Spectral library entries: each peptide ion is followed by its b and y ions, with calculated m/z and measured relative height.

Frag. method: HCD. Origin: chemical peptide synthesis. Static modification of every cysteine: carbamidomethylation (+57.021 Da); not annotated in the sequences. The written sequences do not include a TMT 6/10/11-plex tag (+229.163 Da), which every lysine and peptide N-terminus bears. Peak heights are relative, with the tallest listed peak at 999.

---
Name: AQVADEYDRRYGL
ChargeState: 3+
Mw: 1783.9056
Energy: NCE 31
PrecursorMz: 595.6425
mz_values: [536.265, 332.698, 714.398, 471.743, 429.266, 528.334, 843.441, 1121.531, 599.371]
intensity_values: [999, 666, 583, 250, 166, 166, 166, 166, 83]
annotation: ["y8++", "y5++", "b5", "y7++", "b2", "b3", "b6", "b8", "b4"]

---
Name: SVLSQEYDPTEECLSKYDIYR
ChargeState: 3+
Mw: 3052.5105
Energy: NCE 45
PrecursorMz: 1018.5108
mz_values: [317.202, 416.271, 451.266, 529.355, 175.119, 616.387, 873.488, 744.445, 1151.578, 338.182, 729.357, 566.293, 1036.551, 1173.646, 951.977, 1086.615, 1286.731, 1446.761, 643.869]
intensity_values: [999, 979, 679, 629, 500, 370, 280, 260, 170, 120, 90, 80, 60, 60, 30, 30, 30, 30, 20]
annotation: ["b1", "b2", "y3", "b3", "y1", "b4", "b6", "b5", "b8", "y2", "y5", "y4", "b7", "y7", "y13++", "y6", "y8", "y9", "y8++"]

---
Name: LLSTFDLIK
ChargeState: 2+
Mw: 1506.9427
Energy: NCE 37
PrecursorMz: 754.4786
mz_values: [906.513, 343.254, 376.276, 602.444, 456.338, 1052.619, 1165.703, 1019.597, 489.360, 543.370, 1132.682, 717.471, 644.418, 864.539, 965.587, 791.486]
intensity_values: [999, 879, 859, 779, 529, 450, 410, 390, 320, 300, 270, 230, 220, 220, 210, 120]
annotation: ["b6", "b1", "y1", "y3", "b2", "y7", "y8", "b7", "y2", "b3", "b8", "y4", "b4", "y5", "y6", "b5"]

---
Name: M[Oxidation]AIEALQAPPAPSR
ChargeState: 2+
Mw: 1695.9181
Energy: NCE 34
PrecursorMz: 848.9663
mz_values: [624.346, 1007.563, 1136.606, 695.383, 359.204, 823.442, 1320.727, 377.206, 175.119, 448.243, 936.526, 1249.690, 527.294, 625.349, 761.406, 1073.586, 690.369, 1002.549, 561.327, 874.491, 430.241]
intensity_values: [999, 358, 302, 283, 264, 245, 226, 207, 189, 170, 170, 170, 151, 132, 132, 132, 113, 113, 94, 75, 38]
annotation: ["y6", "y10", "y11", "y7", "y3", "y8", "y13", "b1", "y1", "b2", "y9", "y12", "y5", "y12++", "b5", "b8", "b4", "b7", "b3", "b6", "y4"]

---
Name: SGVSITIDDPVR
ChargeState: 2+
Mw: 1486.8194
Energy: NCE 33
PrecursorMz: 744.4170
mz_values: [371.240, 1117.594, 175.119, 486.267, 1002.567, 560.324, 673.408, 473.292, 774.456, 317.202, 374.224, 1015.542, 1171.632, 815.426, 887.540, 1313.715, 928.510]
intensity_values: [999, 559, 210, 200, 200, 100, 100, 90, 80, 50, 40, 40, 40, 30, 30, 20, 10]
annotation: ["y3", "b9", "y1", "y4", "b8", "b4", "b5", "b3", "b6", "b1", "b2", "y9", "y11", "y7", "b7", "b11", "y8"]

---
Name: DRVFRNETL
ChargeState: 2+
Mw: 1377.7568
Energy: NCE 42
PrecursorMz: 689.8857
mz_values: [345.197, 517.791, 452.272, 573.815, 624.338, 501.298, 509.293, 233.150, 878.473, 747.435, 132.102, 779.405, 1034.574, 632.336, 374.221, 600.367]
intensity_values: [999, 796, 666, 652, 652, 507, 478, 376, 319, 275, 217, 217, 174, 116, 87, 72]
annotation: ["b1", "y8++", "b5++", "b7++", "b8++", "b2", "b6++", "y2", "y7", "b4", "y1", "y6", "y8", "y5", "b4++", "b3"]